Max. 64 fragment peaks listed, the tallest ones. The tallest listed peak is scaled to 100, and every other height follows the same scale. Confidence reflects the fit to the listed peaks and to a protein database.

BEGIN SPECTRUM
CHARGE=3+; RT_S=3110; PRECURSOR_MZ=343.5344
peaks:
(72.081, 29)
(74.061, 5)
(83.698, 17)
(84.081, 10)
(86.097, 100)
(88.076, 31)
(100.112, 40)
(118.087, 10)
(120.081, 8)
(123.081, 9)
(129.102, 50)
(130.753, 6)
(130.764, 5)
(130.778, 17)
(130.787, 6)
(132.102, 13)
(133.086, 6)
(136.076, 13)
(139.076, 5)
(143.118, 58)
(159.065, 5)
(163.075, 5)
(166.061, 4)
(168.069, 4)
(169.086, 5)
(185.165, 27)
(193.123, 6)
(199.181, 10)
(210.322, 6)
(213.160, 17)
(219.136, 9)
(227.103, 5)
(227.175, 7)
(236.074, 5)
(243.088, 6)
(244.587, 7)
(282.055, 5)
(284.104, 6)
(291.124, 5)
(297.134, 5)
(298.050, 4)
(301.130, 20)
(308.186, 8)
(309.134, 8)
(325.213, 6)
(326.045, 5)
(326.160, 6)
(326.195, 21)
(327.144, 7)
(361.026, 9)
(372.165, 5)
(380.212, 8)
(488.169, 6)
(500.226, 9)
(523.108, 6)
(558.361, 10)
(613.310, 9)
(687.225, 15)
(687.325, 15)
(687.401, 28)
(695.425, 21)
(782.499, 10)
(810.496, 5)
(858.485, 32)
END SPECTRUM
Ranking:
* GLYHAQLKV | 0.95
Mods: none | Molecular formula: C48H77N13O12 | Mass error: -0.1 ppm | Cleavages seen: 4 of 8 | Species: Homo sapiens | Stretches of unproven order: G1-L2, A5-K8
Identified fragments:
  72.081 imm. V
  84.081 imm. K-NH3
  86.097 imm. L/I
  118.087 y1
  136.076 imm. Y
  143.118 a2
  372.165 internal YHA
  500.226 internal YHAQ
  558.361 y5
  695.425 y6
  858.485 y7

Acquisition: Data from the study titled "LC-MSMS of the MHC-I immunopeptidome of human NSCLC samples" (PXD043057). Organism: Homo sapiens. Sample details: material: lung tumor tissue; clinical group: non-small cell lung carcinoma; extract: MHC class I immunoprecipitation (W6/32), eluted peptides. The peptides were not produced by a protease digestion step. Spectra from orbitrap.